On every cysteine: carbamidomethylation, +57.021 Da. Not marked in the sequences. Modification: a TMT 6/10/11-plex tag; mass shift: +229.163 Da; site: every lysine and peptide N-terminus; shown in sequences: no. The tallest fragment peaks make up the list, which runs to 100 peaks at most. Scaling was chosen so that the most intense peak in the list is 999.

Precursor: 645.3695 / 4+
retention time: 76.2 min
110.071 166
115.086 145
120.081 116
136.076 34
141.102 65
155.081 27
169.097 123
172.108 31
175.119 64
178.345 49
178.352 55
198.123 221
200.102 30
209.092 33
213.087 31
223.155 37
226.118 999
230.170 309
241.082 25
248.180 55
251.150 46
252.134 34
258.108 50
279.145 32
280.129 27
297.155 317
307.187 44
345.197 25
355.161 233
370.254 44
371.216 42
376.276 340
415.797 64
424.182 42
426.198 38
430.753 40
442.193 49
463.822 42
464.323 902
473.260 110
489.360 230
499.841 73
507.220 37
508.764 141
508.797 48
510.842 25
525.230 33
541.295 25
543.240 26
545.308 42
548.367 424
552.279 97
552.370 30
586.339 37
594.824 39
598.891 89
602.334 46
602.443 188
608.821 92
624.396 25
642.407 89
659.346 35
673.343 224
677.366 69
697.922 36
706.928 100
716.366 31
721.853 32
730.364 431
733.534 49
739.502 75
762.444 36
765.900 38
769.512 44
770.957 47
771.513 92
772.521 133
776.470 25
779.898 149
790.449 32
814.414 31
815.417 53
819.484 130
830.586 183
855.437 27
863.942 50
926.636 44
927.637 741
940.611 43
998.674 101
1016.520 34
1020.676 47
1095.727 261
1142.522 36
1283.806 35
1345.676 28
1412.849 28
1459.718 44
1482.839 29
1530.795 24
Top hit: IREESGDSLENVPALHLLK (prob. 99%)
Formula: C108[13C]8H194N28[15N]2O35 | Calculated monoisotopic mass: 2577.4532 Da | Precursor mass error: -1.7 ppm | Intensity explained: 26% | Bond coverage: 11 of 18 | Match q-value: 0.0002
Ions assigned: y1 at 376.28, y2 at 489.36, y3 at 602.44, y4 at 739.50, y4++ at 370.25, y7 at 1020.68, y7++ at 510.84, b7 at 1016.52, b7++ at 508.76, b8++ at 552.28, b9++ at 608.82, b10 at 1345.68, b10++ at 673.34, b11 at 1459.72, b11++ at 730.36, b12++ at 779.90, b14++ at 863.94, b11-NH3++ at 721.85, b14-NH3++ at 855.44, immonium H at 110.07, whole tag at 230.17

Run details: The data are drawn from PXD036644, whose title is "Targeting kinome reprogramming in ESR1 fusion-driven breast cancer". Species listed for the study: Homo sapiens and Mus musculus. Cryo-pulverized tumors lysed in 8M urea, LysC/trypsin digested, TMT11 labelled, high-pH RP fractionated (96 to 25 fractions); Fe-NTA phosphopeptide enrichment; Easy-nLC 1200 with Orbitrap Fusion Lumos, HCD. Cleavage enzyme: trypsin. Fragmentation was carried out by HCD.